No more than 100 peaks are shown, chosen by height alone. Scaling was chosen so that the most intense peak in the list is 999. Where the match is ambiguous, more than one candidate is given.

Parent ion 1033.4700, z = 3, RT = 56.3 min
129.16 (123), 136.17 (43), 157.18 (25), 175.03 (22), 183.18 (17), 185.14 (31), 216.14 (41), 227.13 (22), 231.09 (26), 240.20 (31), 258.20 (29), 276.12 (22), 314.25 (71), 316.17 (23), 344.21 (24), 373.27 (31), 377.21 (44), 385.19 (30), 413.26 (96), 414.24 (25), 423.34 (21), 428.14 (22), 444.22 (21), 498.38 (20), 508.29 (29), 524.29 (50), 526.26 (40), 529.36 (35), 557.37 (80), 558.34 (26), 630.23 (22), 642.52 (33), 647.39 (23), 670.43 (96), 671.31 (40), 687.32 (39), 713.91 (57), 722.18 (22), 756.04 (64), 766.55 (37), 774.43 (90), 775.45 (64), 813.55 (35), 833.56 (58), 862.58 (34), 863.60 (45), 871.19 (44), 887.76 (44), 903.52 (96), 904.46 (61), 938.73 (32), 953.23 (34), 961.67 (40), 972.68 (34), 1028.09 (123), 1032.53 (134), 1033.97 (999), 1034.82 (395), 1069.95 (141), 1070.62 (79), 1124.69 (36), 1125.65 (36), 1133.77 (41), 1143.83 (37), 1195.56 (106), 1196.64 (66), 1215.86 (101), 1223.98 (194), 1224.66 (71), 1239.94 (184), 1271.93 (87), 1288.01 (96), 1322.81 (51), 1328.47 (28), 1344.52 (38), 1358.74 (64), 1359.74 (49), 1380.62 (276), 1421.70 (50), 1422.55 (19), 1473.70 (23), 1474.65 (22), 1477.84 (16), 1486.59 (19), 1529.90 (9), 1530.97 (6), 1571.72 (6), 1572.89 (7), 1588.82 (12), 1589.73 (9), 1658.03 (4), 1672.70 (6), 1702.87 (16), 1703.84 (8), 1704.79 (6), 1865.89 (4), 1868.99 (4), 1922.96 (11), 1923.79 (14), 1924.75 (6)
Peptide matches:
- KEDALLYQSKGYNDDYYEESYFTTR (prob. 0.99)
Elemental formula: C139H196N32O49
Calculated mass: 3097.3829 Da
Error: +1.7 ppm
Cleavages seen: 20 of 24
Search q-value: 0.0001
From protein: Emerin (EMD, P50402)
Residues: 79-103
Organism: Homo sapiens
Residues whose order the peaks leave open: K1-E2, Q8-K10, Y17-E18
Peak annotations: y1 (175.03); y2 (276.12); y3 (377.21); y4 (524.29); y5 (687.32); y5++ (344.21); y6 (774.43); y7 (903.52); y9 (1195.56); y10 (1358.74); y11 (1473.70); y12 (1588.82); y13 (1702.87); y14 (1865.89); y15 (1922.96); y18++ (1133.77); y20++ (1271.93); y21++ (1328.47); b2 (258.20); b3 (373.27); b4 (444.22); b5 (557.37); b6 (670.43); b7 (833.56); b13++ (756.04); b14++ (813.55); b15++ (871.19); b21++ (1288.01); y1-H2O (157.18); y12-NH3 (1571.72); y18-H2O++ (1124.69); b2-H2O (240.20); a5 (529.36); Imm-Y (136.17); b5 13C (558.34); b6 13C (671.31); y7 13C (904.46); y9 13C (1196.64); y10 13C (1359.74); y11 13C (1474.65); y12-NH3 13C (1572.89); y12 13C (1589.73); y13 13C (1703.84); y15 13C (1923.79)

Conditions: Derived from Homo sapiens. The study asks which proteins associate with the CTP synthetase CTPS1. GFP-tagged CTPS1 or GFP alone was stably expressed in CTPS1-knockout HEK293T cells and pulled down with anti-GFP beads for interactor identification by LC-MS/MS, with four independent samples per bait. Enzyme: trypsin. Acquisition details: instrument Orbitrap Fusion, fragmentation HCD. MS2 resolution: low (0.5 m/z tolerance).